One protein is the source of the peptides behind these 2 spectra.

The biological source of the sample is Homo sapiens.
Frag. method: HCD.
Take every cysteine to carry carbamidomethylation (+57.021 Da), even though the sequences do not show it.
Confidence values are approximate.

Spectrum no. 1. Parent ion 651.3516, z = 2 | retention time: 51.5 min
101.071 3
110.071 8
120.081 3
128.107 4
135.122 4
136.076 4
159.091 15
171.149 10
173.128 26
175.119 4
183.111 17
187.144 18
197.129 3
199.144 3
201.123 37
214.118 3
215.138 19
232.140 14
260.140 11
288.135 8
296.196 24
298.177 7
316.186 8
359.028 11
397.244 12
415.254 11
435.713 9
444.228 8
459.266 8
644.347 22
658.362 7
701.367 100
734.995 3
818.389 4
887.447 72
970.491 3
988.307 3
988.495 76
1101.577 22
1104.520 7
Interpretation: VTITWGGQNIGR (0.99)
Assignments:
101.071 3 immonium Q
110.071 8 ?
120.081 3 ?
128.107 4 ?
135.122 4 ?
136.076 4 ?
159.091 15 immonium W
171.149 10 ?
173.128 26 a2
175.119 4 y1
183.111 17 b2-H2O
187.144 18 int TI-CO
197.129 3 int TI-H2O
199.144 3 ?
201.123 37 b2
214.118 3 ?
215.138 19 int TI
232.140 14 y2
260.140 11 int TW-CO
288.135 8 int TW
296.196 24 b3-H2O
298.177 7 int TIT-H2O
316.186 8 int TIT
359.028 11 ?
397.244 12 b4-H2O
415.254 11 b4
435.713 9 y8-NH3 2+
444.228 8 y8 2+
459.266 8 y4
644.347 22 y6
658.362 7 ?
701.367 100 y7
734.995 3 ?
818.389 4 ?
887.447 72 y8
970.491 3 y9-H2O
988.307 3 ?
988.495 76 y9
1101.577 22 y10
1104.520 7 ?

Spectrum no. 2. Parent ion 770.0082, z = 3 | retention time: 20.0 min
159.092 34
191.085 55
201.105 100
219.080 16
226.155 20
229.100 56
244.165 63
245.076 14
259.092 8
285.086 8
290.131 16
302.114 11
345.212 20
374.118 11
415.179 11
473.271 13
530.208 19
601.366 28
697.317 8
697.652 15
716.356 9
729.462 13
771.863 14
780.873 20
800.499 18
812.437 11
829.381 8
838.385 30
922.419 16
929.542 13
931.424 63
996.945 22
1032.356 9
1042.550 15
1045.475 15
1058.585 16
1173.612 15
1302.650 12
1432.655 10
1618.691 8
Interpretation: SMPMWDEEEDEEAKKQTPK (0.99)
Assignments:
159.092 34 immonium W
191.085 55 a2
201.105 100 int MP-CO
219.080 16 b2
226.155 20 y2-H2O
229.100 56 int MP
244.165 63 y2
245.076 14 int DE
259.092 8 int EE
285.086 8 ?
290.131 16 ?
302.114 11 int WD
345.212 20 y3
374.118 11 int DEE
415.179 11 int PMW
473.271 13 y4
530.208 19 int PMWD
601.366 28 y5
697.317 8 y17 3+
697.652 15 y17 3+ isotope
716.356 9 y12 2+
729.462 13 y6
771.863 14 y13-H2O 2+
780.873 20 y13 2+
800.499 18 y7
812.437 11 ?
829.381 8 y14-H2O 2+
838.385 30 y14 2+
922.419 16 y15-H2O 2+
929.542 13 y8
931.424 63 y15 2+
996.945 22 y16 2+
1032.356 9 ?
1042.550 15 ?
1045.475 15 y17 2+
1058.585 16 y9
1173.612 15 y10
1302.650 12 y11
1432.655 10 ?
1618.691 8 ?

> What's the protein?
Filamin-A (FLNA, P21333).